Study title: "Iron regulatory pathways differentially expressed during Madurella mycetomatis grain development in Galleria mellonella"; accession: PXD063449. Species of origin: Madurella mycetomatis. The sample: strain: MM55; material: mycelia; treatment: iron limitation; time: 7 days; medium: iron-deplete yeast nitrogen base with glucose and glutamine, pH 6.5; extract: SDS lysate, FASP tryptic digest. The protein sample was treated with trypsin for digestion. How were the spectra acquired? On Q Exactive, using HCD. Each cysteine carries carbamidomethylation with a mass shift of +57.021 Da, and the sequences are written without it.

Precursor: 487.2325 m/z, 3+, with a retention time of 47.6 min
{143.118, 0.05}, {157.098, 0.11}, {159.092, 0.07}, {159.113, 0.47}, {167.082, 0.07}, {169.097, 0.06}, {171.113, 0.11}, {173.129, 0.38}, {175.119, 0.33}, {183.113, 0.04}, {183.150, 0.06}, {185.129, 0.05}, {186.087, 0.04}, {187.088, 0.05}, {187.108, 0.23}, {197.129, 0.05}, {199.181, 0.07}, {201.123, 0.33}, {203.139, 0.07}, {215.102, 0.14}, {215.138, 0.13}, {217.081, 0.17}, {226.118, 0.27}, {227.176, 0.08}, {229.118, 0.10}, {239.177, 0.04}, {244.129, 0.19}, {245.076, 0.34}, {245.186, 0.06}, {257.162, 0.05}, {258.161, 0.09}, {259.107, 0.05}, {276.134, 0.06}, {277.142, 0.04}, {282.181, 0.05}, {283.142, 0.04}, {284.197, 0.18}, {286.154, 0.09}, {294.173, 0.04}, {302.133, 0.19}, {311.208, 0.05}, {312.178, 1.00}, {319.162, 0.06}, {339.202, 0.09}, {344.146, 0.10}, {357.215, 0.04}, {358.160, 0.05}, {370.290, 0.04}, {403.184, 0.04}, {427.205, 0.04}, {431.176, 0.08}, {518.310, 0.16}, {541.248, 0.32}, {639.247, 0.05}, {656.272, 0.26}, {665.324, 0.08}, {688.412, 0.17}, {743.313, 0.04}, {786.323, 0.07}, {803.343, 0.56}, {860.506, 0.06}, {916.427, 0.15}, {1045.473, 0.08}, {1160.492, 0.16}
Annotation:
  175.119 y1 +R
  312.178 y2 +H
  427.205 y3 +D
  541.248 y4 +N
  656.272 y5 +D
  803.343 y6 +F
  916.427 y7 +I
  1045.473 y8 +E
  1160.492 y9 +D
  201.123 b2 +IS
  639.247 y5-NH3
  786.323 y6-NH3
  183.113 b2-H2O
  282.181 b3-H2O
  173.129 a2
  159.113 int(SV-CO)
  169.097 int(SV-H2O)
  187.108 int(SV)
  215.102 int(VD)
  217.081 int(DE-CO)
  245.076 int(DE)
  302.133 int(SVD)
  344.146 int(VDE)
  358.160 int(DEI)
  431.176 int(SVDE)
Rank 1: ISVDEIFDNDHR 99%
Formula: C62H94N18O23
Theoretical neutral mass: 1458.6739 Da
Matched intensity: 64%
Backbone bonds with an ion: 10 of 11
Peptide ends: one end was not made by the enzyme